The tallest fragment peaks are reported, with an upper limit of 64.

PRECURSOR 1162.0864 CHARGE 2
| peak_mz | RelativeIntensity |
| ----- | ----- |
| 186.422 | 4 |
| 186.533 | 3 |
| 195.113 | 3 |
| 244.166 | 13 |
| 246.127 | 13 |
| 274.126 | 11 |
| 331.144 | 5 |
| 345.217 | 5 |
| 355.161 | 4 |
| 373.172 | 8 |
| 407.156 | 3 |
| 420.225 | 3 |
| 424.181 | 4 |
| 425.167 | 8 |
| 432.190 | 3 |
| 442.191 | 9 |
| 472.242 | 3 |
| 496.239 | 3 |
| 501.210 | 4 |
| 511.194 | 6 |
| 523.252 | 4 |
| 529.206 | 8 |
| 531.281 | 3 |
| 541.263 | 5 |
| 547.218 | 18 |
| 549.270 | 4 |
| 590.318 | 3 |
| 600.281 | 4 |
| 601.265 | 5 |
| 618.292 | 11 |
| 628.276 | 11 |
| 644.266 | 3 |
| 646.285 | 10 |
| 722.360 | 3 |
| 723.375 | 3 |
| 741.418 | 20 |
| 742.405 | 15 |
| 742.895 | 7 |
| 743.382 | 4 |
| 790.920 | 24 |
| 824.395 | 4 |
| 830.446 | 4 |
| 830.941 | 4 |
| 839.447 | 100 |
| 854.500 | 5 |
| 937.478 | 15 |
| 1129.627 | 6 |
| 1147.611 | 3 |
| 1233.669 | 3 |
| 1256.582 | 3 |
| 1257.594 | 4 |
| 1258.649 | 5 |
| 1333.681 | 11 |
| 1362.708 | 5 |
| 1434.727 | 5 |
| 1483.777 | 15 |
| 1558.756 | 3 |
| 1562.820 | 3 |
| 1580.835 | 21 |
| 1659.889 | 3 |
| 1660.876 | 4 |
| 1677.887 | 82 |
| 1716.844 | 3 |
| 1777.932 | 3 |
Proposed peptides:
#1 C[+71.0371]VGTDVPPPQEFQLPLADTPK: leaning, 75%
#2 something else: doubtful, 25%
Measured neutral mass: 2322.158 Da
Peak labels: 839.447 (y15++), 1677.887 (y15), 790.920 (y14++), 1580.835 (y14), 741.418 (y7), 547.218 (b5), 1483.777 (y13), 937.478 (y17-H2O++), 246.127 (a2), 244.166 (y2), 274.126 (b2), 618.292 (a6), 628.276 (b6-H2O), 646.285 (b6), 373.172 (VGTD internal), 529.206 (b5-H2O), 1129.627 (y10), 854.500 (y8), 331.144 (b3), 345.217 (y3), 830.941 (y15-NH3++), 549.270 (PPPQE internal), 830.446 (y15-H2O++), 1660.876 (y15-NH3), 355.161 (PQE internal), 432.190 (b4), 1562.820 (y14-H2O), 1659.889 (y15-H2O), 531.281 (y5), 195.113 (PP internal), 420.225 (PPPQ internal)

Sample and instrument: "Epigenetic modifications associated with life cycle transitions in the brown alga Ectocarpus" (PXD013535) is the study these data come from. Derived from Ectocarpus siliculosus. Digest: trypsin. For these measurements the instrument was Q Exactive HF-X and fragmentation was done by HCD.